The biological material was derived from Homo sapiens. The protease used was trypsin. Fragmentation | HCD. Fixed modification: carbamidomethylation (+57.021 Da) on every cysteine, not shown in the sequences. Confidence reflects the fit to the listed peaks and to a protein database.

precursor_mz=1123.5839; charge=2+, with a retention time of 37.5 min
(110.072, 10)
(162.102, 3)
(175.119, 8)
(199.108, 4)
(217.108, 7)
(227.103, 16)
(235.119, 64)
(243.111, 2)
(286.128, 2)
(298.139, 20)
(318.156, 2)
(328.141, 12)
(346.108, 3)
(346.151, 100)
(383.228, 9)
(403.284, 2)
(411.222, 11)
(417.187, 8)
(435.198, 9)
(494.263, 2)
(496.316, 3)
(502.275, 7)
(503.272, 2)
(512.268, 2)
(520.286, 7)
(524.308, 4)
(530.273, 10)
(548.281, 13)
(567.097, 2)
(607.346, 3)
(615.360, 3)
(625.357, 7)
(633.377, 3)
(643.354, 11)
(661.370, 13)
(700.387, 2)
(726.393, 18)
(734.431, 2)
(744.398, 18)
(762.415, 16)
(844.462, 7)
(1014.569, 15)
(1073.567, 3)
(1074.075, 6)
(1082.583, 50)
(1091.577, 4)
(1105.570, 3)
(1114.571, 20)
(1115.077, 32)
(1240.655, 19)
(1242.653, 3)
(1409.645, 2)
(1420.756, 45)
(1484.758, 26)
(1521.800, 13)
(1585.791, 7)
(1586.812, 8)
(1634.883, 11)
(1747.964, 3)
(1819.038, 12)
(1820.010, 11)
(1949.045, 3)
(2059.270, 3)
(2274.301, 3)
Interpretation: HPEAILTPM[+15.9949]PEGLSQQQVVR
Confidence: very likely
Formula: C97H160N28O31S | Theoretical neutral mass: 2245.1525 Da | Share of listed intensity explained: 74% | Cleavages seen: 9 of 19 | Species: Homo sapiens | Precursor neutral mass: 2245.153 Da | Order not shown by the fragments: H1-P2, E3-A4, P8-M9, P10-E11, G12-L13, S14-V19
Assigned peaks: 110.07 H immonium, 175.12 y1, 199.11 TP internal, 217.11 b2-H2O, 227.10 PE internal, 235.12 b2, 298.14 PEA internal, 346.15 b3-H2O, 411.22 PEAI internal, 417.19 b4-H2O, 435.20 b4, 520.29 a5, 524.31 PEAIL internal, 530.27 b5-H2O, 548.28 b5, 625.36 PEAILT internal, 643.35 b6-H2O, 661.37 b6, 744.40 b7-H2O, 762.42 b7, 844.46 y7, 1014.57 y9, 1091.58 parent-CH4SO²⁺, 1114.57 parent-H2O²⁺, 1115.08 parent-NH3²⁺, 1240.66 y11, 1420.76 y13-CH4SO, 1484.76 y13, 1521.80 y14-CH4SO, 1585.79 y14, 1634.88 y15-CH4SO, 1747.96 y16-CH4SO